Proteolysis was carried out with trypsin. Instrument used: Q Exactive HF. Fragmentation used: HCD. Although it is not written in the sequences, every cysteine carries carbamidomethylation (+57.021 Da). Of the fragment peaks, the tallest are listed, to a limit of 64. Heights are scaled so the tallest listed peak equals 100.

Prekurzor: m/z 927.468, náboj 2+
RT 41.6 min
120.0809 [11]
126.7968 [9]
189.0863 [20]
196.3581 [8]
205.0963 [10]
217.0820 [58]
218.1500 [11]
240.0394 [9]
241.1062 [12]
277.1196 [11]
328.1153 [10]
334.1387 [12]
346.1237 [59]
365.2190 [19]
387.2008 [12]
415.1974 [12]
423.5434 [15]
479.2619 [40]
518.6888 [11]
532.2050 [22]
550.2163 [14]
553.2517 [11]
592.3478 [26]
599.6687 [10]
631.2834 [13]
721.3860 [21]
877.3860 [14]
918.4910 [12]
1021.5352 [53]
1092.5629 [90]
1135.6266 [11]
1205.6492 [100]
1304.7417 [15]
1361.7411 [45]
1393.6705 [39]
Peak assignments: y2 +AK at 218.1500, y3 +F at 365.2190, y4 +N at 479.2619, y5 +L at 592.3478, y6 +E at 721.3860, y9 +SNV at 1021.5352, y10 +A at 1092.5629, y11 +I at 1205.6492, y12 +V at 1304.7417, y13 +G at 1361.7411, b2 +SE at 217.0820, b3 +E at 346.1237, b5 +FG at 550.2163, b3-H2O at 328.1153, b5-H2O at 532.2050, b6-H2O at 631.2834, a2 at 189.0863, internal FG at 205.0963, internal EF at 277.1196, internal EFG at 334.1387, imm. F at 120.0809
Likeliest peptide: SEEFGVIASNVELNFAK
Certainty: 99%
Mods: none; Molecular formula: C83H128N20O28; Share of listed intensity explained: 78%; Bond coverage: 12 of 16; Precursor neutral mass: 1852.921 Da; Stretches of unproven order: S1-E2, S9-V11, A16-K17